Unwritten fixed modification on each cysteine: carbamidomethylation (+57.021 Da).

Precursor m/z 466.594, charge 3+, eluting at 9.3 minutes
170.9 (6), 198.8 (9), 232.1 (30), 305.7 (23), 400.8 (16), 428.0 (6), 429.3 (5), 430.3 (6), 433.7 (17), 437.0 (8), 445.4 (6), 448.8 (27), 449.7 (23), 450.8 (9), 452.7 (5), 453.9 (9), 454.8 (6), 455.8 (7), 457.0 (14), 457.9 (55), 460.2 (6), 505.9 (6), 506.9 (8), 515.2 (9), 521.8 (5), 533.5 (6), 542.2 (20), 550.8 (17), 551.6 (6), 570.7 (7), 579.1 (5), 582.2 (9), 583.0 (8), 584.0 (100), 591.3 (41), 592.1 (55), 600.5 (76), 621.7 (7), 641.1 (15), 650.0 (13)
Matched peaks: 232.1 -> y2 | 305.7 -> y8^3 | 400.8 -> y11^3 | 433.7 -> y12^3 | 457.9 -> y8^2 | 515.2 -> y9^2 | 550.8 -> y10^2 | 582.2 -> y5-H2O | 584.0 -> b11^2 | 600.5 -> y11^2 or y5 | 650.0 -> y12^2
Proposed peptide: VVVADSRAPRDGR, probability 99%
Mods: none
Formula: C57H100N22O19
Monoisotopic mass: 1396.7535 Da
Share of listed intensity explained: 52%
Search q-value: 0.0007
Protein match: Small ribosomal subunit protein bS16 (rpsP, A0A2T5IAE5)
Protein's organism: Trichococcus patagoniensis
Residues the ladder does not order: S6-D11, G12-R13

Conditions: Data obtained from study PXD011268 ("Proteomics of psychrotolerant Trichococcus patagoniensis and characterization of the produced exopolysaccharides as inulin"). Sample: Trichococcus patagoniensis. Digestion protease: trypsin. The instrument was LTQ Orbitrap, and the fragmentation method was CID. Fragment m/z values are accurate only to about 0.5.